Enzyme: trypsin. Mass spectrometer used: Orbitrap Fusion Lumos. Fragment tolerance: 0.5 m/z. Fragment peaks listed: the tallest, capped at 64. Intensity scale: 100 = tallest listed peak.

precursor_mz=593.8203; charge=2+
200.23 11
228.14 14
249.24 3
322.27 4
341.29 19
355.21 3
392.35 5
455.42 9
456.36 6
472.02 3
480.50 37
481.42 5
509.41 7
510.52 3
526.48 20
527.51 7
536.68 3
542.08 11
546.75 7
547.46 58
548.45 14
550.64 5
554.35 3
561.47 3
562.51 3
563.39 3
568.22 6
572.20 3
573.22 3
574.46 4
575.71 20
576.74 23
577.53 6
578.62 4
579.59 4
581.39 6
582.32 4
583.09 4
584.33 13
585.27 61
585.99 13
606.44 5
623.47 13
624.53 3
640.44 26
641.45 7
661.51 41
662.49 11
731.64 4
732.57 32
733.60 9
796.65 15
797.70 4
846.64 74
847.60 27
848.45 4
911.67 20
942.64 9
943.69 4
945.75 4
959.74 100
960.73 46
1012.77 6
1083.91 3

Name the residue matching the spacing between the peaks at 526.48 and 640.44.
Spacing 113.96 -> asparagine (N), residue mass 114.04.

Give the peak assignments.
200.23 is a2+; 228.14 is b2+; 322.27 is y2+; 341.29 is b3+; 455.42 is b4+; 480.50 is y8++; 509.41 is b5-NH3+; 510.52 is b5-NH3+ isotope; 526.48 is b5+; 527.51 is b5+ isotope; 547.46 is y4+; 548.45 is y4+ isotope; 585.27 is p-H2O++; 623.47 is b6-NH3+; 624.53 is b6-NH3+ isotope; 640.44 is b6+; 641.45 is b6+ isotope; 661.51 is y5+; 662.49 is y5+ isotope; 732.57 is y6+; 733.60 is y6+ isotope; 846.64 is y7+; 942.64 is y8-NH3+; 943.69 is y8-NH3+ isotope; 959.74 is y8+; 960.73 is y8+ isotope; 1012.77 is b9+

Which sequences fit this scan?
1. NILNANPQFR, 99%

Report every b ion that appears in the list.
b2, b3, b4, b5, b6 and b9.

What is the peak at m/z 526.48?
The peak at m/z 526.48 is the ion b5+, which here means the first 5 residues (NILNA), charge 1+.

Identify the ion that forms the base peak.
The peak at m/z 959.74 belongs to y8+, i.e. the last 8 residues (LNANPQFR), charge 1+.